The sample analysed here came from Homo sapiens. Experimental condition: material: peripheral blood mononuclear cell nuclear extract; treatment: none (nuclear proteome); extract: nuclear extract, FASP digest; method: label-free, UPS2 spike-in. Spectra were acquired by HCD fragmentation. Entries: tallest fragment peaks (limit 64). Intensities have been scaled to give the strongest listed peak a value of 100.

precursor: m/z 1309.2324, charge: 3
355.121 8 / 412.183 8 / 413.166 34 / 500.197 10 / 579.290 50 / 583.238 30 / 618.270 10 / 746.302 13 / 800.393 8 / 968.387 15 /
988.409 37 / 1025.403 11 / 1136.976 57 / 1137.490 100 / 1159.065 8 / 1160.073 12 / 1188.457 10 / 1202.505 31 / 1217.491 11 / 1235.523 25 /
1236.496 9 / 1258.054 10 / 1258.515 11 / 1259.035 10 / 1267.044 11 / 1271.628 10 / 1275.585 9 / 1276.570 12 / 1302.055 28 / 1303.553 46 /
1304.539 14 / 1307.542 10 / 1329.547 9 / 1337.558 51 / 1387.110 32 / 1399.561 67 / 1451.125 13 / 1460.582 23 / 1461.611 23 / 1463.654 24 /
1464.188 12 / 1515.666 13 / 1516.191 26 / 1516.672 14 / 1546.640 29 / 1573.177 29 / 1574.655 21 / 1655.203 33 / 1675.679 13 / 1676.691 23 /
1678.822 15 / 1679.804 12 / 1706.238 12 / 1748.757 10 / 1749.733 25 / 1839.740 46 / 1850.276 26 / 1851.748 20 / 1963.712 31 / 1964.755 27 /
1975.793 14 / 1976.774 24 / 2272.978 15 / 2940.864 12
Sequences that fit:
- QVSDSTYDEQVAAQMPTVHYEFPNGYNC[Carbamidomethyl]DFGAER: near certain, 99%
Modified residues: carbamidomethylation on C28
Chemical formula: C169H241N45O60S2
Error: +3.1 ppm
Explained intensity: 48%
Neutral mass: 3924.675 Da
Order taken from the database: Q1-D4, S5-T6, A13-Q14, P16-V18, H19-Y20, P23-N24, G25-Y26, N27-D29, F30-R34
Ions assigned: {"b4-H2O": 412.183, "b4-NH3": 413.166, "b5-NH3": 500.197, "y5": 579.290, "b6": 618.270, "y8": 968.387, "y16 2+": 988.409, "b9": 1025.403, "y19 2+": 1136.976, "y10": 1188.457, "y20 2+": 1202.505, "b11-NH3": 1235.523, "y22 2+": 1302.055, "precursor-NH3 3+": 1303.553, "y23 2+": 1337.558, "y24 2+": 1387.110, "y12": 1399.561, "y25 2+": 1451.125, "y26 2+": 1515.666, "y13": 1546.640, "y27 2+": 1573.177, "y14": 1675.679, "y14 M+1": 1676.691, "y30 2+": 1748.757, "y16": 1975.793, "y19": 2272.978}